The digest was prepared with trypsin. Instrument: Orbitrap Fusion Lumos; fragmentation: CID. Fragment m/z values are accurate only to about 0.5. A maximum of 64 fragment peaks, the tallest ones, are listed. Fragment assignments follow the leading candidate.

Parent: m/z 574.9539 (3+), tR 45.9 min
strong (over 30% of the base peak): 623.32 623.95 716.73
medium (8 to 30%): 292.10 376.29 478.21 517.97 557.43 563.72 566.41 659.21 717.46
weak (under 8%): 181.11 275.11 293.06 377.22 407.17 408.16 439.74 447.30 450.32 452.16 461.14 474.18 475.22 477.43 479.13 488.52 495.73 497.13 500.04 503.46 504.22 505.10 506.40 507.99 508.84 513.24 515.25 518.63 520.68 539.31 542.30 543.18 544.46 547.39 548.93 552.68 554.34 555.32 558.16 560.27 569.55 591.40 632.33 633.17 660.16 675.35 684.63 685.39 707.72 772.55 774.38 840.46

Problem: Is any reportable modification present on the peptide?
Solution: Reportable modification: yes; oxidation on M10 and a TMT 6/10/11-plex tag on K13.

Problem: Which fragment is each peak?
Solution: y1 +K(tmt) at 376.29, y9²⁺ at 623.32, y10²⁺ +A at 659.21, y11²⁺ +D at 716.73, b2 +YQ at 292.10, b3 +D at 407.17, b4 +A at 478.21, b7 +PAA at 717.46, y3-H2O at 566.41, b2-NH3 at 275.11, b4-NH3 at 461.14, y1 iso1 at 377.22

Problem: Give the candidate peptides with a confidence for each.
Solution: YQDAPAAQFM(ox)AHK(tmt) (99%)

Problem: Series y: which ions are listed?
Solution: y1, y9, y10 and y11.

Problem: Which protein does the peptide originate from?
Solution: Kelch-like ECH-associated protein 1 (KEAP1, Q14145), residues 85 to 97.

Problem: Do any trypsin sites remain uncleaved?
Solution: Zero missed sites.